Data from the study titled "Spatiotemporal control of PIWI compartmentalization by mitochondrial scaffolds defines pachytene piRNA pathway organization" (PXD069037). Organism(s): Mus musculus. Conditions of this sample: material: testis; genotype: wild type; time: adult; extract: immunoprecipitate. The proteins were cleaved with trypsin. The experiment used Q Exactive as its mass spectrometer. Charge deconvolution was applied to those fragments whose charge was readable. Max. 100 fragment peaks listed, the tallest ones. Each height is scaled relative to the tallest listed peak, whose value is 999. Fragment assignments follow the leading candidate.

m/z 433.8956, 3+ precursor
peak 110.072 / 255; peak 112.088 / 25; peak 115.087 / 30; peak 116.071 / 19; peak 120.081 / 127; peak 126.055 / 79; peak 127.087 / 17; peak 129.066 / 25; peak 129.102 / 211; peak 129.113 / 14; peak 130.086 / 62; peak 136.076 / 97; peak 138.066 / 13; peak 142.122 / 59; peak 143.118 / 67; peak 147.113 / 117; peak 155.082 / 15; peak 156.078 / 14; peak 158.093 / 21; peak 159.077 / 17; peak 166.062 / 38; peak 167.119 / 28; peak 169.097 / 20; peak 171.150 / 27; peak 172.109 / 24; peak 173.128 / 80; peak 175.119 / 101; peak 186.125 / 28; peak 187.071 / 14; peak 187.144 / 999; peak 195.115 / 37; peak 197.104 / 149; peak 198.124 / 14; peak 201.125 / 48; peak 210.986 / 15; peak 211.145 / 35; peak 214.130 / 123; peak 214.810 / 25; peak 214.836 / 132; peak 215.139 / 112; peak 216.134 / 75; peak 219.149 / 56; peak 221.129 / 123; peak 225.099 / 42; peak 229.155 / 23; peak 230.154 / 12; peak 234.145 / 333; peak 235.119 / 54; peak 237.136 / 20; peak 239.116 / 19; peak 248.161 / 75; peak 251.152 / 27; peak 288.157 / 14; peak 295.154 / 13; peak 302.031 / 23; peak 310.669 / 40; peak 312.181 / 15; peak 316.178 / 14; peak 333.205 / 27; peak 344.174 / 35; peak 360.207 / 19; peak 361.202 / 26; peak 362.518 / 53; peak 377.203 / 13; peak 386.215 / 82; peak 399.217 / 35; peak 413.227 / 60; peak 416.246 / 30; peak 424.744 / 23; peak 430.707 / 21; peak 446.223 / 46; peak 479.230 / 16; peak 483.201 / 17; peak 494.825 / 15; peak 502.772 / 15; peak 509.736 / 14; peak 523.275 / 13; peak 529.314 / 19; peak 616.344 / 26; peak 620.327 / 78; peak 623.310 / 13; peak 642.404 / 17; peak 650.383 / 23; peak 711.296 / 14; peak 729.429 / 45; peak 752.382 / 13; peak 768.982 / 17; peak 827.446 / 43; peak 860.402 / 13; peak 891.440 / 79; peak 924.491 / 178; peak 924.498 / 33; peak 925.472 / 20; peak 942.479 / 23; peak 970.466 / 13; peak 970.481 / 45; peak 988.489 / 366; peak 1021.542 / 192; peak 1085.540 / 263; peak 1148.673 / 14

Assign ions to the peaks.
y1 147.11, y2 234.15, y7 891.44, y7^2+ 446.22, y8 988.49, y9 1085.54, y9^3+ 362.52, b2 215.14, y1-H2O 129.10, y1-NH3 130.09, y2-H2O 216.13, y8-CH4SO 924.49, y8-H2O 970.48, y9-CH4SO 1021.54, a2 187.14, imm. R-NH3 112.09, imm. R 129.11

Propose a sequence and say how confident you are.
TIPPPREQM(+15.99)SK
Estimated confidence: 95%
Close rivals: TIPPP(+15.99)REQMSK, 5%
Positional isomers that this scan does not fully resolve.